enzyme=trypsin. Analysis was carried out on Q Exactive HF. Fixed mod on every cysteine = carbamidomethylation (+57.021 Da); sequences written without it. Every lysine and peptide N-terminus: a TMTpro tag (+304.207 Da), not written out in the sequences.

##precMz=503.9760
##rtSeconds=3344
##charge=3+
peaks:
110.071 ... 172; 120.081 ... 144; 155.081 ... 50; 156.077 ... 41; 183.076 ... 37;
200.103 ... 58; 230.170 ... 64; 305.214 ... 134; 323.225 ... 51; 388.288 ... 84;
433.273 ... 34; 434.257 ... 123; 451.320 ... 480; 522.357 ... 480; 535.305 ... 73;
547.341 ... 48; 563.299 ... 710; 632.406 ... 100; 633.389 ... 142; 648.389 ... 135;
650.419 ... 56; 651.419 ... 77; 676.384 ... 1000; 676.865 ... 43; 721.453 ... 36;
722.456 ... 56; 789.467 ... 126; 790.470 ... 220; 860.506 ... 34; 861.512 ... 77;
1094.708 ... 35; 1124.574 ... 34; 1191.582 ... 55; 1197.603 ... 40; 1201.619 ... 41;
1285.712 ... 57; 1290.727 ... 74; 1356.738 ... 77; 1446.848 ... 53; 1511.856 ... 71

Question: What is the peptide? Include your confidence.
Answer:
  EEILAQAK (prob. 99%)

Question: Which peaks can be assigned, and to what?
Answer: int AQ at 200.103, intact tag at 305.214, b1 at 434.257, y1 at 451.320, y2 at 522.357, a2 at 535.305, b2 at 563.299, y3-H2O at 632.406, y3-NH3 at 633.389, a3 at 648.389, y3 at 650.419, b3 at 676.384, y4 at 721.453, b4 at 789.467, b5 at 860.506